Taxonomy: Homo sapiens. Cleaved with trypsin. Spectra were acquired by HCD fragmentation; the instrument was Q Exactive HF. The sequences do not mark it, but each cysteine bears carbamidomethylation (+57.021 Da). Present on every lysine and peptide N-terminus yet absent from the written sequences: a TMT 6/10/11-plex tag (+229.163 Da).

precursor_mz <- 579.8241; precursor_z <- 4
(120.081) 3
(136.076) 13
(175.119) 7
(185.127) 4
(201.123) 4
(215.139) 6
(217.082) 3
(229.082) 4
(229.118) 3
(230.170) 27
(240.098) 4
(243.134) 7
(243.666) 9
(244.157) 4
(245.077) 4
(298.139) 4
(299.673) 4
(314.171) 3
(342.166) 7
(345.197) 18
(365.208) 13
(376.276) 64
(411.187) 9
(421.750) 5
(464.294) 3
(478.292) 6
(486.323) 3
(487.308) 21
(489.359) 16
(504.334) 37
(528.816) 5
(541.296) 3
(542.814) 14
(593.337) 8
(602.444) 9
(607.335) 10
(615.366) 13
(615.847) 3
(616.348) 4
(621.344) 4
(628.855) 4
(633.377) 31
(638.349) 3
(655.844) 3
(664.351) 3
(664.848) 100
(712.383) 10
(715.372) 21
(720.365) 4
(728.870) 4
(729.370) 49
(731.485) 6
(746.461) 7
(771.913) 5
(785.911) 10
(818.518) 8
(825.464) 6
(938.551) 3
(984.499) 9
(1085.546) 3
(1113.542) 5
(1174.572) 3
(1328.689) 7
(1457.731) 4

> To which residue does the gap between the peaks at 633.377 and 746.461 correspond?
The interval measures 113.084 and matches leucine or isoleucine (L/I), residue mass 113.084.

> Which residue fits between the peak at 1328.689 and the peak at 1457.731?
Difference 129.042, in line with glutamate (E) (residue mass 129.043).

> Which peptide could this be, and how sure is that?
{"DIRDLLEEDELLEQK": 0.99}

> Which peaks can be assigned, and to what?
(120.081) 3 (?)
(136.076) 13 (?)
(175.119) 7 (?)
(185.127) 4 (?)
(201.123) 4 (int DL-CO)
(215.139) 6 (int LE-CO)
(217.082) 3 (int ED-CO)
(229.082) 4 (?)
(229.118) 3 (int DL)
(230.170) 27 (tag ion)
(240.098) 4 (?)
(243.134) 7 (int LE)
(243.666) 9 (?)
(244.157) 4 (y2-NH3++)
(245.077) 4 (int ED)
(298.139) 4 (?)
(299.673) 4 (?)
(314.171) 3 (?)
(342.166) 7 (?)
(345.197) 18 (b1)
(365.208) 13 (b4++)
(376.276) 64 (y1)
(411.187) 9 (?)
(421.750) 5 (b5++)
(464.294) 3 (?)
(478.292) 6 (b6++)
(486.323) 3 (y2-H2O)
(487.308) 21 (y2-NH3)
(489.359) 16 (?)
(504.334) 37 (y2)
(528.816) 5 (?)
(541.296) 3 (?)
(542.814) 14 (b7++)
(593.337) 8 (?)
(602.444) 9 (?)
(607.335) 10 (b8++)
(615.366) 13 (y3-H2O)
(615.847) 3 (?)
(616.348) 4 (y3-NH3)
(621.344) 4 (?)
(628.855) 4 (?)
(633.377) 31 (y3)
(638.349) 3 (?)
(655.844) 3 (b9-H2O++)
(664.351) 3 (?)
(664.848) 100 (b9++)
(712.383) 10 (b4-NH3)
(715.372) 21 (?)
(720.365) 4 (b10-H2O++)
(728.870) 4 (?)
(729.370) 49 (b10++)
(731.485) 6 (?)
(746.461) 7 (y4)
(771.913) 5 (?)
(785.911) 10 (b11++)
(818.518) 8 (?)
(825.464) 6 (b5-NH3)
(938.551) 3 (b6-NH3)
(984.499) 9 (?)
(1085.546) 3 (?)
(1113.542) 5 (?)
(1174.572) 3 (?)
(1328.689) 7 (b9)
(1457.731) 4 (b10)

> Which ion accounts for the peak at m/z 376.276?
Peak at m/z 376.276, assigned y1: the last residue (K), charge 1+.

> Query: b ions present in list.
b1, b4, b5, b6, b7, b8, b9, b10 and b11.

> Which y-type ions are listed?
y1, y2, y3 and y4.